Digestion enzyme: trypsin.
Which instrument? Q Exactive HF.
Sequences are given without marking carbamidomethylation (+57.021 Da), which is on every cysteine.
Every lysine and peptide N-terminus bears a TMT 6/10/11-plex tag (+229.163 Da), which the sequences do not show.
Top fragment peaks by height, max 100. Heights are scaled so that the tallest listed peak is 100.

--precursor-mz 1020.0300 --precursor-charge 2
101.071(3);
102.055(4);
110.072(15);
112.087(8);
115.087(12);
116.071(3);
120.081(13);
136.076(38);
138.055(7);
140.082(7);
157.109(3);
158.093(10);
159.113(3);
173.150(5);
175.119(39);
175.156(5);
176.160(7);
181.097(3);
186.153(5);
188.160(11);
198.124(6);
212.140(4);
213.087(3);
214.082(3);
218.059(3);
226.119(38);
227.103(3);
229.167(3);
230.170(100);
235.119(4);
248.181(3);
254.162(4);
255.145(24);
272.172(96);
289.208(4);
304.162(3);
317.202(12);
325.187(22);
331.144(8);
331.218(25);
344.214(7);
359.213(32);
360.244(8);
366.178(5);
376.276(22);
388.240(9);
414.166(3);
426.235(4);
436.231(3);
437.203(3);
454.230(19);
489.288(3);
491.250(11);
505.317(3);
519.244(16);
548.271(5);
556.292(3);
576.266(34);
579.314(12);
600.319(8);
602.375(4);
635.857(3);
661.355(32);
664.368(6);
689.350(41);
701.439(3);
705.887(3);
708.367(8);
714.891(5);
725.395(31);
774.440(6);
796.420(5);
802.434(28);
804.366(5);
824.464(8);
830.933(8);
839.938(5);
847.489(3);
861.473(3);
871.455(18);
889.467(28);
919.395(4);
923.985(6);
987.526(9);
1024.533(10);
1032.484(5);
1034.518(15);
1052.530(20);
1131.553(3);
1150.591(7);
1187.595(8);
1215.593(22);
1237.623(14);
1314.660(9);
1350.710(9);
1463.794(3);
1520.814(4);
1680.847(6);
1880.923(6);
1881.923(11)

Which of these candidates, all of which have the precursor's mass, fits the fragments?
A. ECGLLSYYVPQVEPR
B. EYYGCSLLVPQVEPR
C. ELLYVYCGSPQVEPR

A, that is, ECGLLSYYVPQVEPR. Number of matched b and y ions: 20 for A, 8 for B and 6 for C.

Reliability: very strong, 99%
Annotation:
| m/z | ion |
|---|---|
| 175.119 | y1 |
| 272.172 | y2 |
| 725.395 | y6 |
| 824.464 | y7 |
| 987.526 | y8 |
| 1150.591 | y9 |
| 1237.623 | y10 |
| 1350.710 | y11 |
| 1463.794 | y12 |
| 1520.814 | y13 |
| 1680.847 | y14 |
| 359.213 | b1 |
| 519.244 | b2 |
| 576.266 | b3 |
| 689.350 | b4 |
| 802.434 | b5 |
| 889.467 | b6 |
| 1052.530 | b7 |
| 1215.593 | b8 |
| 1314.660 | b9 |
| 157.109 | y1-H2O |
| 158.093 | y1-NH3 |
| 254.162 | y2-H2O |
| 255.145 | y2-NH3 |
| 708.367 | y6-NH3 |
| 871.455 | b6-H2O |
| 1034.518 | b7-H2O |
| 331.218 | a1 |
| 491.250 | a2 |
| 548.271 | a3 |
| 661.355 | a4 |
| 774.440 | a5 |
| 861.473 | a6 |
| 1024.533 | a7 |
| 1187.595 | a8 |
| 198.124 | internal PQ-CO |
| 218.059 | internal CG |
| 226.119 | internal PQ |
| 227.103 | internal EP |
| 325.187 | internal VPQ |
| 331.144 | internal CGL |
| 414.166 | internal SYY |
| 454.230 | internal PQVE |
| 101.071 | imm Q |
| 102.055 | imm E |
| 112.087 | imm R-NH3 |
| 136.076 | imm Y |
| 230.170 | cleaved tag |